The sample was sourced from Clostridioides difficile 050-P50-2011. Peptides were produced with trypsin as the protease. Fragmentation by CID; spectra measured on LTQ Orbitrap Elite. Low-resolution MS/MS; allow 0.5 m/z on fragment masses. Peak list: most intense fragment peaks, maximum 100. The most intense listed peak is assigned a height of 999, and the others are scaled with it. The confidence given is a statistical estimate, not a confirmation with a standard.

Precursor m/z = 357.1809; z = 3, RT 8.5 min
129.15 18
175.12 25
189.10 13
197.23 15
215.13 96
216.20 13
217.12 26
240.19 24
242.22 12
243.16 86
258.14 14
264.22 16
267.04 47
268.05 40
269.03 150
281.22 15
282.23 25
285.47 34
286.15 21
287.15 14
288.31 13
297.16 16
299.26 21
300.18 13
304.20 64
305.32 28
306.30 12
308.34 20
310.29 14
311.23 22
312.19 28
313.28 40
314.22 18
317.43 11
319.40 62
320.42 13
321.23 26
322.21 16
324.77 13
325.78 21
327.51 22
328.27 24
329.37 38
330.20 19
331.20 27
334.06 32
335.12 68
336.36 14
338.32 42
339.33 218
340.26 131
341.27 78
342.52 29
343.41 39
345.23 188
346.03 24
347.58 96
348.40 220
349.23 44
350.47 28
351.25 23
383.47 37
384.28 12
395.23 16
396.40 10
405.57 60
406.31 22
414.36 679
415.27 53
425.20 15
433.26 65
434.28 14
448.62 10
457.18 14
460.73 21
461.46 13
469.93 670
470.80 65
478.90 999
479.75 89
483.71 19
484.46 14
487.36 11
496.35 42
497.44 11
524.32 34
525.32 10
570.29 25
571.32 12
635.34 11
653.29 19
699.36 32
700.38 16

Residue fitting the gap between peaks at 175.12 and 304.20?
Delta = 129.08; match: glutamate (E) (residue mass 129.04).

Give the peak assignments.
- y1, 175.12
- y2, 304.20
- y3, 433.26
- y4, 570.29
- y5, 699.36
- y6++, 414.36
- y7++, 478.90
- b2, 243.16
- y7-H2O++, 469.93
- a2, 215.13
- y3 isotope, 434.28
- y4 isotope, 571.32
- y5 isotope, 700.38

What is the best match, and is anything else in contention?
IEKEHEER, probability 99%

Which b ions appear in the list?
b2.

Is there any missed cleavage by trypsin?
The peptide has 1, after K3.

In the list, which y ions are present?
y1, y2, y3, y4, y5, y6 and y7.

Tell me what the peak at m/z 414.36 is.
The ion observed at m/z 414.36 is y6++. It represents the last 6 residues (KEHEER), charge 2+.